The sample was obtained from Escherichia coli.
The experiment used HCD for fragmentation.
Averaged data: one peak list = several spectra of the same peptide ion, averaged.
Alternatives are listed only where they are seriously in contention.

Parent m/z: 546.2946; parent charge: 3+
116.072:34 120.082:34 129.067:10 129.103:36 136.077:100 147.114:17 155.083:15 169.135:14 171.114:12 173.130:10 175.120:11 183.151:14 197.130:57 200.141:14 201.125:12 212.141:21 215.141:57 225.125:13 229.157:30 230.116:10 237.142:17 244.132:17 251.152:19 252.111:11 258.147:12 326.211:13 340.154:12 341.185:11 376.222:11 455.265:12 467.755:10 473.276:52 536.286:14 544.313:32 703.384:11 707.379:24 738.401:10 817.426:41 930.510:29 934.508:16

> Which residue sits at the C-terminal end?
That is lysine (K).

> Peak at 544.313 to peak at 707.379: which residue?
The residue matching the gap of 163.066 is tyrosine (Y), residue mass 163.063.

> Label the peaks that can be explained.
136.077 is imm(Y), 197.130 is a2, 473.276 is y4, 817.426 is b7, 129.103 is y1-18, 544.313 is y5, 930.510 is b8, 707.379 is y6, 251.152 is internal LH, 147.114 is y1, 237.142 is y4^2, 934.508 is y8, 536.286 is y9^2, 225.125 is b2, 258.147 is y2-17, 455.265 is y4-18, 340.154 is b3, 252.111 is internal HN, 703.384 is b6, 376.222 is y3, 230.116 is internal TQ, 467.755 is y8^2

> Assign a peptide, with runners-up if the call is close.
Q[-17.0265]IDLLHNLYAPTQK
Confidence: 0.99